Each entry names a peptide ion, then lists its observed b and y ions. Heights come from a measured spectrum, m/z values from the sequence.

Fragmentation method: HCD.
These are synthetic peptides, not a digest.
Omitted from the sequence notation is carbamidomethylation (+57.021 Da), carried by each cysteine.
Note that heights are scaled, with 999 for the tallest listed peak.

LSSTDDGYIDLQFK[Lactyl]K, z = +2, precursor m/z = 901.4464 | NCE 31
147.113 924 y1
201.123 619 b2
347.229 999 y2
482.279 99 y7(2+)
494.297 270 y3
622.356 284 y4
735.440 415 y5
757.872 52 y12(2+)
839.342 16 b8
844.904 64 y14(2+)
850.467 834 y6
963.551 590 y7
1067.453 107 b10
1183.636 284 y9
1298.663 229 y10
1413.690 47 y11
1514.737 48 y12
1688.801 61 y14

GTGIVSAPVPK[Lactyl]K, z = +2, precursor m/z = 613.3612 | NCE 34
147.113 59 y1
159.076 34 b2
216.098 45 b3
329.182 83 b4
347.229 59 y2
356.224 4 y6(2+)
428.250 26 b5
444.282 999 y3
515.282 13 b6
540.308 9 b11(2+)
543.350 23 y4
586.320 10 b7
640.403 263 y5
711.440 92 y6
798.472 283 y7
897.540 267 y8
1010.624 8 y9
1067.646 27 y10

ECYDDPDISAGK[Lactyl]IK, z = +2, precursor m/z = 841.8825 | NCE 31
147.113 213 y1
260.197 122 y2
453.144 5 b3
460.313 74 y3
500.787 136 y9(2+)
517.334 376 y4
558.301 67 y10(2+)
588.372 237 y5
675.404 717 y6
788.488 130 y7
903.515 142 y8
1000.567 999 y9
1115.594 143 y10
1223.452 13 b11
1230.621 280 y11
1393.685 173 y12

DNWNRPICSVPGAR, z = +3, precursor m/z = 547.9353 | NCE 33
175.119 129 y1
200.619 137 y4(2+)
230.077 140 b2
246.156 10 y2
303.178 72 y3
343.654 19 b5(2+)
373.684 9 y7(2+)
392.180 16 b6(2+)
400.230 999 y4
416.156 12 b3
448.722 17 b7(2+)
478.753 23 y9(2+)
499.299 59 y5
528.738 11 b8(2+)
530.199 6 b4
556.803 118 y10(2+)
572.254 7 b9(2+)
586.331 191 y6
613.825 505 y11(2+)
686.300 65 b5
706.864 599 y12(2+)
746.361 162 y7
763.886 10 y13(2+)
859.445 25 y8
896.437 50 b7
956.498 121 y9
1056.468 11 b8
1143.500 43 b9
1242.568 12 b10

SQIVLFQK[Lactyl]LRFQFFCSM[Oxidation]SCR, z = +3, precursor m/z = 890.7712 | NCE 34
175.119 999 y1
216.098 154 b2
329.182 194 b3
428.250 69 b4
541.334 285 b5
816.461 171 b7
1016.578 152 b8
1125.066 243 b17(2+)
1129.662 279 b9
1248.597 160 b19(2+)